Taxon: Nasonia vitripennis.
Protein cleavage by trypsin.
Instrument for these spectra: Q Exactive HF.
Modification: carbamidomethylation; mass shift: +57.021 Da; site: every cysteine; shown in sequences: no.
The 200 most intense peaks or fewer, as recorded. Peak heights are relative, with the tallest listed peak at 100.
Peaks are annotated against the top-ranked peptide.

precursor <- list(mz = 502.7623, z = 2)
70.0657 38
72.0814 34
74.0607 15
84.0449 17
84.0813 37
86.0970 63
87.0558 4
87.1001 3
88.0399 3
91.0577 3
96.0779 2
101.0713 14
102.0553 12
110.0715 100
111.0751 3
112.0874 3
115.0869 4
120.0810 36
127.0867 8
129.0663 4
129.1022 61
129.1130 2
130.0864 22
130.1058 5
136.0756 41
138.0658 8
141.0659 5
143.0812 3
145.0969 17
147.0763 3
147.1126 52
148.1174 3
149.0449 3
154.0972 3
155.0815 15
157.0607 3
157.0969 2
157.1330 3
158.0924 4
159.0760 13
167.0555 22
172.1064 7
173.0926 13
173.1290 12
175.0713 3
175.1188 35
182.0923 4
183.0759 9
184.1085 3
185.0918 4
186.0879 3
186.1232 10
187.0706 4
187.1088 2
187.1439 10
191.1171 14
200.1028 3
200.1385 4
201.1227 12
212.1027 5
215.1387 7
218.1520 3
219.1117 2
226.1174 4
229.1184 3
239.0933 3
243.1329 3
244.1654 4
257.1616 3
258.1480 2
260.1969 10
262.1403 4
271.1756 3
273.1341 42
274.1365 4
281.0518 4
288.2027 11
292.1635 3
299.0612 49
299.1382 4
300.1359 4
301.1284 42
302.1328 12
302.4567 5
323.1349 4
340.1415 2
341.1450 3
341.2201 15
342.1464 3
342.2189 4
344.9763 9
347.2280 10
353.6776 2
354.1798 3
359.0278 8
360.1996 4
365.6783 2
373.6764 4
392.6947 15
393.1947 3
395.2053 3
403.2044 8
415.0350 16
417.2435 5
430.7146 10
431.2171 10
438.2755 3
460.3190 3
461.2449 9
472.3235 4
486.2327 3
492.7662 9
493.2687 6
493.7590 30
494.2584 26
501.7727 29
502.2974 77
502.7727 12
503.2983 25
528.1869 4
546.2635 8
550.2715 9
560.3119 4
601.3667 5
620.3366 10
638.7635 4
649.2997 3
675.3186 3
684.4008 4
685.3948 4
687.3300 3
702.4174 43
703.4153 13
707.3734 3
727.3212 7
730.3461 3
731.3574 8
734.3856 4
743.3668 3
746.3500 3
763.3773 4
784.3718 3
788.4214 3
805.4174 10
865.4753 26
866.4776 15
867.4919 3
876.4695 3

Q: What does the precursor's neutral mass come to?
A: Mass (neutral) 1003.510 Da, computed as (m/z − 1.00728) × 2.

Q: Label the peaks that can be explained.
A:
ion	m/z
y_1 +K	147.11
y_2 +I	260.20
y_3 +S	347.23
y_5 +CL	620.34
y_6 +N	734.39
y_7 +A	805.42
b_2 +QA	200.10
y_1-H2O	129.10
y_1-NH3	130.09
b_2-H2O	182.09
b_2-NH3	183.08
b_5-NH3	528.19
b_7-H2O	727.32
a_1	101.07
a_2	172.11
precursor-H2O++	493.76
imm Q-NH3	84.04
imm K-NH3	84.08
imm L/I	86.10
imm N	87.06
imm L/I isotope	87.10
y_1-H2O isotope	130.11
y_1 isotope	148.12
precursor-H2O++ isotope	494.26

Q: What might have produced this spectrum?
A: {"QAANCLSIK": "99%"}
Probable co-eluting peptide: HYTEAILR (2+, m/z 501.77): y_1 175.12, y_2 288.20, b_2 301.13, y_4 472.32, y_5 601.37, y_6 702.42, y_7 865.48